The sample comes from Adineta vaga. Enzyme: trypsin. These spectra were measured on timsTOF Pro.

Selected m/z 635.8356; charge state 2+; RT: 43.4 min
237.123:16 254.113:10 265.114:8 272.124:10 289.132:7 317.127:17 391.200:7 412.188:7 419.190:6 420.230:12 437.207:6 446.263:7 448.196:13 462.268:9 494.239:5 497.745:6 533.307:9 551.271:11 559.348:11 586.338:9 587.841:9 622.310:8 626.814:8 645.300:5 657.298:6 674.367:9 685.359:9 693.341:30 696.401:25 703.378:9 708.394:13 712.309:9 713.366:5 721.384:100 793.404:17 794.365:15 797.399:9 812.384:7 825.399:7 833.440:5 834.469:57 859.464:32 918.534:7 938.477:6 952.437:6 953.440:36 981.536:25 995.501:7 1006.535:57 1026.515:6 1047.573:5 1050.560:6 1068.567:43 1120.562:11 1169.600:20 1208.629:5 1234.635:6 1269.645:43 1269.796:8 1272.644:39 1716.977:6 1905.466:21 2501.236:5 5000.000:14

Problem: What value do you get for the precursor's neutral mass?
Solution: The value is 1269.657 Da, the product of (m/z − 1.00728) and 2.

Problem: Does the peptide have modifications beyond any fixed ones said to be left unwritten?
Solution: No, none to report.

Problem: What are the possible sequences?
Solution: TYFYHLIGEK
Confidence in the match: 90%

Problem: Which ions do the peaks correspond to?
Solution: 237.123 a2, 265.114 b2, 412.188 b3, 446.263 y4, 448.196 int. FYH, 559.348 y5, 626.814 precursor-H2O^2, 696.401 y6, 712.309 b5, 797.399 a6, 825.399 b6, 859.464 y7, 938.477 b7, 995.501 b8, 1006.535 y8, 1169.600 y9

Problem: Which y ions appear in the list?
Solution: y4, y5, y6, y7, y8 and y9.

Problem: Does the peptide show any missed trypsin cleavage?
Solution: None present.

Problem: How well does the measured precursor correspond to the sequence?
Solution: m/z (calc) = 635.8270; error = +13.6 ppm.